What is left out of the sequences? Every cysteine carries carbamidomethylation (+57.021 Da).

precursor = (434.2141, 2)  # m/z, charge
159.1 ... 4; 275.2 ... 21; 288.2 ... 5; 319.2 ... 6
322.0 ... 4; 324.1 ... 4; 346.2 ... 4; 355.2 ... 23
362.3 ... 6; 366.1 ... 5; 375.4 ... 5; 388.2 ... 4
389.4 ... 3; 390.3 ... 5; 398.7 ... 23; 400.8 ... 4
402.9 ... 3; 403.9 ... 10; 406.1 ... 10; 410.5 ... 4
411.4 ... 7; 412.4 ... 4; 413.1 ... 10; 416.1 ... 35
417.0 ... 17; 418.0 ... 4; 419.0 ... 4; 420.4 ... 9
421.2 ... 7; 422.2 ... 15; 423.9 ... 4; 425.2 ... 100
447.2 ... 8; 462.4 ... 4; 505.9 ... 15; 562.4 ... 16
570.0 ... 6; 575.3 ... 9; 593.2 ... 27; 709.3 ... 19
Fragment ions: 275.2 (y2), 390.3 (y3), 447.2 (y4), 562.4 (y5), 709.3 (y6), 355.2 (y6++), 398.7 (y7++), 159.1 (b2), 421.2 (b4), 593.2 (b6), 288.2 (b3-H2O), 425.2 (precursor-H2O++)
Best hit: ASFDGDKK
Match probability: 99%
Modified residues: none | Calculated mass: 866.4134 Da | Precursor error: +0.3 ppm | Intensity explained: 55% | Backbone bonds with an ion: 6 of 7 | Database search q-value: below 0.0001 | From protein: 6-phosphogluconate dehydrogenase, decarboxylating (gnd, Q931R3) | Taxon: Staphylococcus aureus | Neutral mass: 866.414 Da | Residues whose order the peaks leave open: none

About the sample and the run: The analysed material came from Staphylococcus aureus subsp. aureus str. Newman. Cleavage enzyme: trypsin. Ion dissociation was performed by CID. Fragment masses are of low resolution, good to about 0.5 m/z.